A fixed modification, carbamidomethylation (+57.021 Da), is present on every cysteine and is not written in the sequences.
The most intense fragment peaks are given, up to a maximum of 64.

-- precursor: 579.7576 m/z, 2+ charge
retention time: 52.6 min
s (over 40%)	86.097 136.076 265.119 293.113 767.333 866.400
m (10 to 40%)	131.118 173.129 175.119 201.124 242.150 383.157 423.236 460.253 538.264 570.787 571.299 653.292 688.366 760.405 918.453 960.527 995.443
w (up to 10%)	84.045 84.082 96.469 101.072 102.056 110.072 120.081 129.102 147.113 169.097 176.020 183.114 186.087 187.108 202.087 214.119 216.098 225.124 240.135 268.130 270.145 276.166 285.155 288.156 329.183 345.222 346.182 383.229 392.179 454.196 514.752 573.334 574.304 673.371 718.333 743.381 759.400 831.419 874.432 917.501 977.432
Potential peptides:
#1 YEVNDDFTR, 99%
PTMs: none
Theoretical neutral mass: 1157.4989 Da
Intensity explained: 51%
Bonds covered: 8 of 8
From protein: glucuronosyltransferase (WBGene00091933, A0A2A6CZ85)
Neutral mass: 1157.501 Da
Order taken from the database: none
Peak identities: Imm-Y 136.076 | b2 293.113 | y7 866.400 | a2 265.119 | y6 767.333 | y8 995.443 | y5 653.292 | y4 538.264 | y1 175.119 | y3 423.236 | Imm-E 102.056 | Imm-F 120.081 | Imm-E-18 84.045 | y8-18 977.432 | y2 276.166 | b3 392.179 | internal VN 214.119

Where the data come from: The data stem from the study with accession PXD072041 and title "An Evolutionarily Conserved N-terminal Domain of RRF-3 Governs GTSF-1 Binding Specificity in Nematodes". Species listed for the study: Caenorhabditis briggsae and Pristionchus pacificus. Sample details: material: whole animals (gravid adults); genotype: wild type; treatment: IgG control (rabbit IgG); time: adult; extract: immunoprecipitation. Proteolysis: trypsin. Note that the data were acquired on Q Exactive Plus with HCD fragmentation.